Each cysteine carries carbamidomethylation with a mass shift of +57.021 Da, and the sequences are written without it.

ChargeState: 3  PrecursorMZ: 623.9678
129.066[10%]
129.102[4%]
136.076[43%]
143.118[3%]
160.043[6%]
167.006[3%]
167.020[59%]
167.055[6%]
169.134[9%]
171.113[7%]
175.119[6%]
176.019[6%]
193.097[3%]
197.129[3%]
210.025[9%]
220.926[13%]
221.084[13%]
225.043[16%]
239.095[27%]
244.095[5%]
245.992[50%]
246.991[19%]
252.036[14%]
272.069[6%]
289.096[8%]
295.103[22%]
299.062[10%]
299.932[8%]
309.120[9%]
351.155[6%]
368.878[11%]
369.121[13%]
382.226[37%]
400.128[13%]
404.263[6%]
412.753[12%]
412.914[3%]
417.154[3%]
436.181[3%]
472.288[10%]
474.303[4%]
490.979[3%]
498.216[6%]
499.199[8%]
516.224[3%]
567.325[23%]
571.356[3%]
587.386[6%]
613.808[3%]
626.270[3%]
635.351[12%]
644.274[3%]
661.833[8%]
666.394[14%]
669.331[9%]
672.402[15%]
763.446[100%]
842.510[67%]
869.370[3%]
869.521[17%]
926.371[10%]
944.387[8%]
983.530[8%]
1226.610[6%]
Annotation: 404.26 is y3; 567.33 is y4; 666.39 is y5; 763.45 is y6; 382.23 is y6^2; 983.53 is y8; 1226.61 is y11; 613.81 is y11^2; 289.10 is b2; 417.15 is b3; 516.22 is b4; 644.27 is b5; 944.39 is b9; 129.10 is y1-H2O; 669.33 is y12-NH3^2; 272.07 is b2-NH3; 400.13 is b3-NH3; 498.22 is b4-H2O; 499.20 is b4-NH3; 626.27 is b5-H2O; 926.37 is b9-H2O; 244.10 is GAD internal; 136.08 is imm. Y
Likeliest peptide: QCQVQGADGYPVYTRK (confidence 99%)
PTMs: only the fixed ones
Chemical formula: C80H124N24O26S
Calculated monoisotopic mass: 1868.8839 Da
Share of listed intensity explained: 39%
Protein: Bifunctional protein PutA (putA, Q9I5F6)
Residues: 371-386
Taxon: Pseudomonas aeruginosa
Neutral mass: 1868.882 Da

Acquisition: Organism: Pseudomonas aeruginosa PAO1. Experimental condition: strain: PAO1; material: cell lysate; medium: iron-starvation medium. The peptides come from proteins digested with trypsin. Run on Q Exactive.